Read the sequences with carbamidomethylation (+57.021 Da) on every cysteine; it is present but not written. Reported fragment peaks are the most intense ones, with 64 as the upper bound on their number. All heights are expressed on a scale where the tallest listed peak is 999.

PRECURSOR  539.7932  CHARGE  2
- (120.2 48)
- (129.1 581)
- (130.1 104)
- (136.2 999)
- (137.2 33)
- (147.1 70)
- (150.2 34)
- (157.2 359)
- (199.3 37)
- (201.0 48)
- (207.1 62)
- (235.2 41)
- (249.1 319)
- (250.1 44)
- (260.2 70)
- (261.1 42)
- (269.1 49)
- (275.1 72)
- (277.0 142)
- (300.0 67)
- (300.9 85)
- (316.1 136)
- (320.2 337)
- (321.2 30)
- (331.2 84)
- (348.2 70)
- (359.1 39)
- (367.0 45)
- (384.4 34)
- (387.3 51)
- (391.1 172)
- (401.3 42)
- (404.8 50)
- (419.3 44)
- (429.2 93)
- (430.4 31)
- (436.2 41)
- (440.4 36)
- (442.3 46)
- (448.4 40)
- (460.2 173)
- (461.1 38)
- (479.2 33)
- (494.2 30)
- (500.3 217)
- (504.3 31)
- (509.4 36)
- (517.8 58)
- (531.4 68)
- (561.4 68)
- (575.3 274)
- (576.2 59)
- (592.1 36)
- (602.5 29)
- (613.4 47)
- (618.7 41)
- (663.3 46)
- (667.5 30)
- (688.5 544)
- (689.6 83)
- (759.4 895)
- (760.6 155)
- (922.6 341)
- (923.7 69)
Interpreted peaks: 129.1 is a1, 136.2 is imm. Y, 147.1 is y1, 157.2 is b1, 260.2 is y2, 320.2 is b2, 331.2 is y3, 391.1 is b3, 442.3 is y4-H2O, 460.2 is y4, 461.1 is y4 isotope, 504.3 is b4, 575.3 is y5, 576.2 is y5 isotope, 688.5 is y6, 689.6 is y6 isotope, 759.4 is y7, 760.6 is y7 isotope, 922.6 is y8, 923.7 is y8 isotope
ID: (+43.01)-LYAIDEAIK
Confidence: probable
Modified residues: carbamylation on the N-terminus
Calculated monoisotopic mass: 1077.5706 Da
Explained intensity: 66%
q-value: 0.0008
Species: Methylorubrum extorquens
Measured neutral mass: 1077.572 Da
Residues the ladder does not order: none

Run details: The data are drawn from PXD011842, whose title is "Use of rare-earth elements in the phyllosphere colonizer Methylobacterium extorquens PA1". The analysed material came from Methylorubrum extorquens PA1. Conditions of this sample: strain: PA1; material: bacterial cells. Proteins were subjected to digestion with trypsin. The mass spectrometer used was Orbitrap Fusion, with HCD as the fragmentation method. Fragment masses are of low resolution, good to about 0.5 m/z.